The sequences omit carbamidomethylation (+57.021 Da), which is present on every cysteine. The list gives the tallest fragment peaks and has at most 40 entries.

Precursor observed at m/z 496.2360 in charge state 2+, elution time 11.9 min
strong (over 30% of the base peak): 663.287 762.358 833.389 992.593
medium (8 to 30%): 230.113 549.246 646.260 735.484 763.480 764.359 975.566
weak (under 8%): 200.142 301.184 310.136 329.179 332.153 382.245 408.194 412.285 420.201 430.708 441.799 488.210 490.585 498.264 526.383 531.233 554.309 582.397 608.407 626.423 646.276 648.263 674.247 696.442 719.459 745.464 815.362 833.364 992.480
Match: SAAVNENMR [near certain]
Share of listed intensity explained: 57% | Backbone bonds with an ion: 5 of 8 | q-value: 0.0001 | Protein: TonB-dependent receptor (CCNA_01189, A0A0H3C7B9) | Location: 218-226 | Organism: Caulobacter vibrioides | Measured neutral mass: 990.457 Da | Order taken from the database: S1-A2, N7-R9
Peak assignments: b3 = 230.113 | a4 = 301.184 | b4 = 329.179 | y5^2 = 332.153 | y7-18^2 = 408.194 | y3 = 420.201 | y4-18 = 531.233 | y4 = 549.246 | y5-17 = 646.260 | y5 = 663.287 | y6 = 762.358 | y7 = 833.389

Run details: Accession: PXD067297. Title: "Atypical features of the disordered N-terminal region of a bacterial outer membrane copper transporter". Sampled organism(s): Caulobacter vibrioides NA1000. The enzyme used for digestion was trypsin. The instrument in this experiment was timsTOF Pro.